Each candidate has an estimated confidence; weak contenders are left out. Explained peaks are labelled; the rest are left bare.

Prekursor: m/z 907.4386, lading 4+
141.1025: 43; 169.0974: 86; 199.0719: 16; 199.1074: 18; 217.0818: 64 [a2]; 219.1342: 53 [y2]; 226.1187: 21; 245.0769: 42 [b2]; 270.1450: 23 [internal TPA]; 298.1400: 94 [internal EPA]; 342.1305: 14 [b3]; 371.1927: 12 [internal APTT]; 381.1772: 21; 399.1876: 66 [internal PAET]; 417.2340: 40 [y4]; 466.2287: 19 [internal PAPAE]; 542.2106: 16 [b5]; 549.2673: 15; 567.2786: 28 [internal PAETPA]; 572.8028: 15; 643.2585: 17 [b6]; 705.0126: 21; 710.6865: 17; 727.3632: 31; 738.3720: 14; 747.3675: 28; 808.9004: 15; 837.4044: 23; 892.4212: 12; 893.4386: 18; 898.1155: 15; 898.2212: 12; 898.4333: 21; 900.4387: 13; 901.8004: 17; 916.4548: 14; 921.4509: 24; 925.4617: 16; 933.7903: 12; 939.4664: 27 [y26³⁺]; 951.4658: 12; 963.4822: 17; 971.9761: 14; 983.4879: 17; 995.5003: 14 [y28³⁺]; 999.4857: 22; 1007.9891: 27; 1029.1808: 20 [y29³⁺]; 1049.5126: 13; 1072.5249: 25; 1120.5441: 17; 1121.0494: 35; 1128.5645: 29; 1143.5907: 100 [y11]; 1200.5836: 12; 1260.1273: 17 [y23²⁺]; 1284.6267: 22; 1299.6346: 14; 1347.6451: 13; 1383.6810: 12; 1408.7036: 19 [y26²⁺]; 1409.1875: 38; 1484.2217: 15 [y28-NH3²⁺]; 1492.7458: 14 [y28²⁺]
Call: DEPAETPAPAEPEKEPKEEPSPQPAEKTEAPTTV [probable]
Mods: none
Monoisotopic mass: 3625.7159 Da
Error: +2.6 ppm
Explained intensity: 44%
Backbone bonds with an ion: 9 of 33
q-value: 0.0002
Precursor neutral mass: 3625.725 Da

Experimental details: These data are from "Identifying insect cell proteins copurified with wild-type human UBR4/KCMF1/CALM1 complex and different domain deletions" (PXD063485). Biological source: Trichoplusia ni. Protease for the digest: Asp-N. Run on Orbitrap Exploris 480, fragmented with HCD.